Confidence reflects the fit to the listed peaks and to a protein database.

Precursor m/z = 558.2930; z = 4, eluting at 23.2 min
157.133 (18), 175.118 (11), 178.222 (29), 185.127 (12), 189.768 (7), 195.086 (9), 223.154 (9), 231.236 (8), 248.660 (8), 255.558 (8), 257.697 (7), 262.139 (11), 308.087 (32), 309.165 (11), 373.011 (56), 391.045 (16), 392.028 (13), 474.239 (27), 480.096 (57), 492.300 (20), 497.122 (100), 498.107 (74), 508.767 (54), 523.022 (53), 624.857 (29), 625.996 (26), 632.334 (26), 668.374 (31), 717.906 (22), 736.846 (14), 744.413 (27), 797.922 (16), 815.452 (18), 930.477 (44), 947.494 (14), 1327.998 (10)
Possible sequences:
1. AAGHEAVC[Carbamidomethyl]VSHQLPVETLRR (0.90)
Modifications: carbamidomethylation on C8 | Calculated monoisotopic mass: 2229.1437 Da | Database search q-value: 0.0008 | Protein: Phosphoglycerate mutase (MSMEI_0944, I7G4H8) | Protein positions: 139-158 | Protein's organism: Mycolicibacterium smegmatis
Fragment annotation: y11++ (668.374), y10++ (624.857), y12++ (717.906), y8++ (492.300), y13++ (797.922), y16++ (947.494), y1+ (175.118)

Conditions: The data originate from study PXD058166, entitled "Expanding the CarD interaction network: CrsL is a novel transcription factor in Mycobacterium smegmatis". Biological source: Mycolicibacterium smegmatis. Sample details: material: cells; genotype: CarD-FLAG; treatment: anhydrotetracycline induction; dose: 1 ng/mL anhydrotetracycline; time: stationary phase (24 h); medium: Middlebrook 7H9 with 0.2% glycerol and 0.05% Tween 80; extract: anti-FLAG immunoprecipitation eluate. Digested with trypsin. Spectra were acquired by HCD fragmentation; the instrument was Orbitrap Fusion Lumos.